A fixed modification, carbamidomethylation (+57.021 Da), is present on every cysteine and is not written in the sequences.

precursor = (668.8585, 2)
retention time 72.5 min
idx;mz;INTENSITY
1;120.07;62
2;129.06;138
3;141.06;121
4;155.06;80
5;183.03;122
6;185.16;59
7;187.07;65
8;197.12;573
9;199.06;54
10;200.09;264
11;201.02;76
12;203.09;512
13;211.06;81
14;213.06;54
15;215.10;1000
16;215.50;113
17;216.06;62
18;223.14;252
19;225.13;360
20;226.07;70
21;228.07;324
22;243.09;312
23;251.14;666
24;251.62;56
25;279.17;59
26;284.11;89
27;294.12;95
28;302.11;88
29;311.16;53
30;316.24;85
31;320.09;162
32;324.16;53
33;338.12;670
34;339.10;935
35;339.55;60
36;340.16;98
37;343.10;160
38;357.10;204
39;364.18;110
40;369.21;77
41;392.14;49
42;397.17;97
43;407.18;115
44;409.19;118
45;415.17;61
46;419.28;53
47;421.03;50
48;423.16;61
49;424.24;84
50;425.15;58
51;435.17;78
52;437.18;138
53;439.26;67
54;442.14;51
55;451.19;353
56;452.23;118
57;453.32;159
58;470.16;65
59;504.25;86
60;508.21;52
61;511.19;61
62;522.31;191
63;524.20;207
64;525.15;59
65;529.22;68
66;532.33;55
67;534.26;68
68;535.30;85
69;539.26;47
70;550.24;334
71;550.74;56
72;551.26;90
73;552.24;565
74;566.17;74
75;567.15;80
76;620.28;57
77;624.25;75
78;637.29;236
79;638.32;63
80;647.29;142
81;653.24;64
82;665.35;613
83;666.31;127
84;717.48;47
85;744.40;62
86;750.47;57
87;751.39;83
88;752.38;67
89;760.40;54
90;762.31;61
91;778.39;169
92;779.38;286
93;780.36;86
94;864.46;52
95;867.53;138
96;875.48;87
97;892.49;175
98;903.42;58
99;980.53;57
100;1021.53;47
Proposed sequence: ELNLDVSIHLPS
Certainty: secure
Modified residues: none; Elemental formula: C59H97N15O20; Precursor mass error: -0.7 ppm; Cleavages seen: 8 of 11; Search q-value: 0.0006; Observed mass: 1335.702 Da; Peptide ends: one end was not made by the enzyme
Interpreted peaks:
203.09  y(2)
316.24  y(3)
453.32  y(4)
566.17  y(5)
653.24  y(6)
867.53  y(8)
980.53  y(9)
243.09  b(2)
357.10  b(3)
470.16  b(4)
1021.53  b(9)
185.16  y(2)-H2O
435.17  y(4)-H2O
225.13  b(2)-H2O
339.10  b(3)-H2O
567.15  b(5)-H2O
215.10  a(2)

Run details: The enzyme used for digestion was trypsin. Fragmentation: HCD. Fragment m/z values are accurate only to about 0.5.